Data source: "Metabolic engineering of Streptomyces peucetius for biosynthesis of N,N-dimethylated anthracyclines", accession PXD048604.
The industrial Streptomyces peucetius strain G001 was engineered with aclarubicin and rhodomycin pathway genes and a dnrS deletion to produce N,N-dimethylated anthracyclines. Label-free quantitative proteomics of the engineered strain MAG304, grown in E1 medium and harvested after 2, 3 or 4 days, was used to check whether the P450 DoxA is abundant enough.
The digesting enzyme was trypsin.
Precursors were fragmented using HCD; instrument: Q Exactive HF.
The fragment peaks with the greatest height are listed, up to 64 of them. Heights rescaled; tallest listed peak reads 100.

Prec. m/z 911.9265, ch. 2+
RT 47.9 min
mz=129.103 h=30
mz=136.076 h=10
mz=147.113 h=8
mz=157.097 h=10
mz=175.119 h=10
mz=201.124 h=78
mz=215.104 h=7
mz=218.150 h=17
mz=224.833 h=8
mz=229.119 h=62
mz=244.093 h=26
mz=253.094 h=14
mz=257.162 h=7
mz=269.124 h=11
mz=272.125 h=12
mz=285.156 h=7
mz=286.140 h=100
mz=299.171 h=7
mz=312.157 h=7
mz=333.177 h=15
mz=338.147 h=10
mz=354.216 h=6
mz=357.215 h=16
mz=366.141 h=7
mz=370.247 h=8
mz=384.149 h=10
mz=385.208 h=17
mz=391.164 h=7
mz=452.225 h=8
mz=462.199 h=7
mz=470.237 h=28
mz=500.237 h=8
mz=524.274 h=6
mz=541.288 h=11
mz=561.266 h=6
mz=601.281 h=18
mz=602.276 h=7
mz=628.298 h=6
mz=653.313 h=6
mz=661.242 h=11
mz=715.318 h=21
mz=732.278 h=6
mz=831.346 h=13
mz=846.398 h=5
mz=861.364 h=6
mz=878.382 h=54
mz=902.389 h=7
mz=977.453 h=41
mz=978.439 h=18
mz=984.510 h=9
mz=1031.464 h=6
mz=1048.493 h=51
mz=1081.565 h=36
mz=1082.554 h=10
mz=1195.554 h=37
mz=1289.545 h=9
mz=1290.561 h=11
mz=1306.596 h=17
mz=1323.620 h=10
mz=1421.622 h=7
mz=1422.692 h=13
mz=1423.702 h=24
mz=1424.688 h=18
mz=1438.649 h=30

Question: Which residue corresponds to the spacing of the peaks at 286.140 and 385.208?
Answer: The gap amounts to 99.068; the matching residue is valine (V) at residue mass 99.068.

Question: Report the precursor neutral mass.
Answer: 1821.838 Da, which is the difference m/z − 1.00728 multiplied by 2.

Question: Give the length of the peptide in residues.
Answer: 16 residues in total.

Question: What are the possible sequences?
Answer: DLGVDQFAVYNMHDAK (99%)

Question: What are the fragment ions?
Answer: 129.10 (y1-H2O), 136.08 (Imm-Y), 147.11 (y1), 157.10 (internal-GV), 201.12 (a2), 215.10 (internal-VD), 218.15 (y2), 229.12 (b2), 244.09 (internal-DQ), 253.09 (internal-HD), 272.13 (internal-GVD), 286.14 (b3), 333.18 (y3), 357.22 (a4), 385.21 (b4), 391.16 (internal-DQF), 452.23 (y4-H2O), 462.20 (internal-DQFA), 470.24 (y4), 500.24 (b5), 601.28 (y5), 628.30 (b6), 653.31 (y11-H2O^2), 715.32 (y6), 846.40 (b8), 861.36 (y7-NH3), 878.38 (y7), 977.45 (y8), 1031.46 (y9-NH3), 1048.49 (y9), 1195.55 (y10), 1306.60 (y11-NH3), 1323.62 (y11), 1421.62 (y12-NH3), 1438.65 (y12)

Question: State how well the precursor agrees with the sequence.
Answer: We calculate m/z 911.9251, so the error is +1.6 ppm.

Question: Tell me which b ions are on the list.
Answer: b2, b3, b4, b5, b6 and b8.

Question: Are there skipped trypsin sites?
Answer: Missed cleavages: none.

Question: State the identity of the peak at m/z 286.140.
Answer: The peak at m/z 286.140 comes from b3, that is, the first 3 residues (DLG), charge 1+.